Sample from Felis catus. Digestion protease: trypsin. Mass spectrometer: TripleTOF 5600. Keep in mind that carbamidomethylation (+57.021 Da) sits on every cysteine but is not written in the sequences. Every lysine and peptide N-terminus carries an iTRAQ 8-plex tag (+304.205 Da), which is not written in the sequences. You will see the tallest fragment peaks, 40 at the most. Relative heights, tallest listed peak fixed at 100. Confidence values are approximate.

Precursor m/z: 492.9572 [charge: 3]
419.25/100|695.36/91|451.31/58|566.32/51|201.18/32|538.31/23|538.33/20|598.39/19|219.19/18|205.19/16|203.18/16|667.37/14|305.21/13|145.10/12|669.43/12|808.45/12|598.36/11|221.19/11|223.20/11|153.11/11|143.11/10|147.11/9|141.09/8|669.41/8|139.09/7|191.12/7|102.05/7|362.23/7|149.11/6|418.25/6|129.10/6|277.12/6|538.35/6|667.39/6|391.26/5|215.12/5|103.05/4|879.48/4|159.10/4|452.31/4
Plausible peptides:
1) NFEIAFK	99%
Calculated mass: 1475.8598 Da | Share of listed intensity explained: 61% | Cleavages seen: 6 of 6 | Protein: Calcium uptake protein 1, mitochondrial (MICU1, A0ABI7YG25) | Residues: 282-288 | Neutral mass: 1475.850 Da | Order not fixed by the main ion series: none
Annotated peaks: imm E = 102.05; internal FE = 277.12; intact tag = 305.21; a1 = 391.26; b1 = 419.25; y1 = 451.31; a2 = 538.33; b2 = 566.32; y2 = 598.39; a3 = 667.37; y3 = 669.43; b3 = 695.36; b4 = 808.45; b5 = 879.48